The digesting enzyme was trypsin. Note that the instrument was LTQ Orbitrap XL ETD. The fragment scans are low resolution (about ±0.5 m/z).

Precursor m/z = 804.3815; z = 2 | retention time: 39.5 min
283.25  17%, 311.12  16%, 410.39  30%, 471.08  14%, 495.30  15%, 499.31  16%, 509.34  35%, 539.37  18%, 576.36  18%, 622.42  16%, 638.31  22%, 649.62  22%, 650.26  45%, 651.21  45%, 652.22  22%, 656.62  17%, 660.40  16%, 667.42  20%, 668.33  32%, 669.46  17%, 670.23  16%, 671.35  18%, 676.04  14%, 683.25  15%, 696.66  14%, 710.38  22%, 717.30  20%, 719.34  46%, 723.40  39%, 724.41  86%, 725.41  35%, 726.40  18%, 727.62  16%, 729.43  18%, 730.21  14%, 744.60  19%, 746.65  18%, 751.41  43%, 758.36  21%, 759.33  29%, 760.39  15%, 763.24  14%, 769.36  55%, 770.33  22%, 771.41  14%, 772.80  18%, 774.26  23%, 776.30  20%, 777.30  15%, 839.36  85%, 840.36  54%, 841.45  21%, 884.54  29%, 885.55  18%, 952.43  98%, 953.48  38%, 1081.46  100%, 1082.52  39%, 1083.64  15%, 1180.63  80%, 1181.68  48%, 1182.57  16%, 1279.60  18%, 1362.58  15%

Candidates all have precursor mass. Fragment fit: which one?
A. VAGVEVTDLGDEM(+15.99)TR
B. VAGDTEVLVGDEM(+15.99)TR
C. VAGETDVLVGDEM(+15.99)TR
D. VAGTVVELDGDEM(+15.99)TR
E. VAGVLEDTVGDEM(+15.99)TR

Option D. The counts of b and y ions that match are 8 for A, 4 for B, 4 for C, 11 for D and 4 for E.

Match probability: 0.99
Peak assignments: {"311.12": "b(4)-18", "499.31": "a(6)", "509.34": "b(6)-18", "638.31": "b(7)-18", "650.26": "y(5)-17", "667.42": "y(5)", "719.34": "y(13)^2+", "724.41": "y(6)", "725.41": "y(6) M+1", "769.36": "b(8)", "770.33": "b(8) M+1", "839.36": "y(7)", "840.36": "y(7) M+1", "884.54": "b(9)", "885.55": "b(9) M+1", "952.43": "y(8)", "953.48": "y(8) M+1", "1081.46": "y(9)", "1082.52": "y(9) M+1", "1180.63": "y(10)", "1181.68": "y(10) M+1", "1279.60": "y(11)"}